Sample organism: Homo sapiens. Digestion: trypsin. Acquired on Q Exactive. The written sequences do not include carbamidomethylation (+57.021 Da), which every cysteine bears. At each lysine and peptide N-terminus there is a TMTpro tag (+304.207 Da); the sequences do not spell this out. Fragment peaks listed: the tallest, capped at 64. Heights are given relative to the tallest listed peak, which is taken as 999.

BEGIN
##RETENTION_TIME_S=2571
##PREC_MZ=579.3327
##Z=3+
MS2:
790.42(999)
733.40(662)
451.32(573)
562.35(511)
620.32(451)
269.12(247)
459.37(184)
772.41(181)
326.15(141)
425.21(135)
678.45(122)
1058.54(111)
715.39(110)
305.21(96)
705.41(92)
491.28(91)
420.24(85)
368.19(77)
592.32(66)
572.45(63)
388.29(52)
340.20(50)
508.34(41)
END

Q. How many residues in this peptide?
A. It contains 11 residues.

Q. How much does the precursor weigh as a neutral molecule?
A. In daltons, 1734.976, from (m/z − 1.00728) × 3.

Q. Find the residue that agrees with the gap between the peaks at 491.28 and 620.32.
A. Gap of 129.04 observed, consistent with residue mass 129.04 for glutamate (E).

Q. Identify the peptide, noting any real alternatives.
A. GEELGPGNVQK 0.99

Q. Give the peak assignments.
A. 269.12 is int. PGN, 305.21 is cleaved tag, 326.15 is int. GPGN, 451.32 is y1+, 491.28 is b2+, 562.35 is y2-NH3+, 592.32 is a3+, 620.32 is b3+, 678.45 is y3+, 705.41 is a4+, 715.39 is b4-H2O+, 733.40 is b4+, 772.41 is b5-H2O+, 790.42 is b5+, 1058.54 is b8+

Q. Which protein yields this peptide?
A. Mitochondrial carrier homolog 2 (MTCH2, Q9Y6C9), residues 101 to 111.

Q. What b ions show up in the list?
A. b2, b3, b4, b5 and b8.

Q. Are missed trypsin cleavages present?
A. Zero missed sites.

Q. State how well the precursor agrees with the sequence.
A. Expected m/z 579.3327; deviation +0.1 ppm.